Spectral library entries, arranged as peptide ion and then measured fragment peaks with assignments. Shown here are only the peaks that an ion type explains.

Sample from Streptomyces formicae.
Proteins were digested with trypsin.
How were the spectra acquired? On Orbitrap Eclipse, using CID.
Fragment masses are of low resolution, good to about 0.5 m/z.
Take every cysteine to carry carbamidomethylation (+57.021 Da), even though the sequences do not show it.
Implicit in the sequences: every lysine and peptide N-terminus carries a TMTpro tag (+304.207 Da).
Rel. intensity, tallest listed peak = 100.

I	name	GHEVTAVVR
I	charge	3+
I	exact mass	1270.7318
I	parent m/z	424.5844
peak_mz Abundance annotation
250.1 31 b2^2+
314.6 100 b3^2+
355.2 25 y3-H2O or b4-H2O^2+
362.2 13 b1
364.1 66 b4^2+
373.2 19 y3
418.7 90 precursor-H2O^3+
444.2 21 y4
450.2 9 b6^2+
499.2 19 b2
545.3 94 y5
546.3 26 y5 iso1
644.4 36 y6
773.4 10 y7
Assignment confidence: 0.99

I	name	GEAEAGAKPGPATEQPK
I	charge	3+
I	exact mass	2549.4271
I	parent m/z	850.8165
peak_mz Abundance annotation
548.4 26 y2
549.4 8 y2 iso1
614.8 11 y9^2+
659.4 7 y3-NH3
661.9 61 b8^2+
676.5 6 y3
691.4 8 b4
739.1 11 b10^2+
762.4 7 b5
805.6 9 y4
819.4 100 b6
820.4 8 b6 iso1
822.9 8 b12^2+
830.9 8 y10^2+
890.5 7 b7
906.5 7 y5
931.0 8 y13^2+
938.5 9 b14^2+
1002.5 27 b15^2+
1074.6 7 y7
1228.7 37 y9
1322.8 19 b8
1323.8 15 b8 iso1
Assignment confidence: 0.99

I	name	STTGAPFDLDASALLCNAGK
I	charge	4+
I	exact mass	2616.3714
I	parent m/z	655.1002
peak_mz Abundance annotation
451.3 5 y1
483.7 12 y6^2+ or b7^2+
493.3 3 b2
508.4 36 y2
509.3 8 y2 iso1
579.3 3 y3
594.3 6 b3
597.8 30 b9^2+
633.2 11 b4-H2O
690.9 10 b11^2+
693.4 3 y4
712.3 10 y11^2+
722.4 100 b5
723.4 15 b5 iso1
826.4 11 y13^2+ or b14^2+
883.5 9 b15^2+
Assignment confidence: 0.99